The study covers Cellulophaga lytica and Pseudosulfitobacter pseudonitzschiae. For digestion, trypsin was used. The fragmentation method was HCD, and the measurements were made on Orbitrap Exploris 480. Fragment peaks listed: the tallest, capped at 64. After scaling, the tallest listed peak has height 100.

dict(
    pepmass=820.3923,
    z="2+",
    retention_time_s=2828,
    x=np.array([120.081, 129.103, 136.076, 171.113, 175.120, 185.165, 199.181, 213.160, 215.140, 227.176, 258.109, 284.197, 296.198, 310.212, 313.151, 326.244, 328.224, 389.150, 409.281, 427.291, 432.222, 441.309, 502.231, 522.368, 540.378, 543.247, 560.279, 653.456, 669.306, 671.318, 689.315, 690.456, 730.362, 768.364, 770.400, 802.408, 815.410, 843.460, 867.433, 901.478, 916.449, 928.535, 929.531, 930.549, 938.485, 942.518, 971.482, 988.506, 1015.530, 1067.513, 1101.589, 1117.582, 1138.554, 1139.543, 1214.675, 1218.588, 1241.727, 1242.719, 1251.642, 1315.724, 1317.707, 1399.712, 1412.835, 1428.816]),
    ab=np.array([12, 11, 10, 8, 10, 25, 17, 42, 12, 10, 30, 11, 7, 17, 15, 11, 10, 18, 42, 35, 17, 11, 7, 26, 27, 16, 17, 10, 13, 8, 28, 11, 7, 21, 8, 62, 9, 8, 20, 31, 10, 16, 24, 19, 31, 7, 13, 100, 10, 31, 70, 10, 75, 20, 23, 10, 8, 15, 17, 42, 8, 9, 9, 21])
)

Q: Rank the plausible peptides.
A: AADMIAEAVVAMEYR (prob. 90%)

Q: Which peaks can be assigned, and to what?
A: 175.120 -> y1, 669.306 -> y5, 768.364 -> y6, 867.433 -> y7, 938.485 -> y8, 1067.513 -> y9, 1138.554 -> y10, 1251.642 -> y11, 258.109 -> b3, 389.150 -> b4, 502.231 -> b5, 971.482 -> b10, 136.076 -> immonium Y
Probable co-eluting peptide: IVITLLSVLEQNNGK, charge 2, m/z 820.98; its peaks: 213.160 -> b2, 326.244 -> b3, 427.291 -> b4, 432.222 -> y4, 540.378 -> b5, 560.279 -> y5, 653.456 -> b6, 802.408 -> y7, 901.478 -> y8, 988.506 -> y9, 1101.589 -> y10, 1214.675 -> y11, 1315.724 -> y12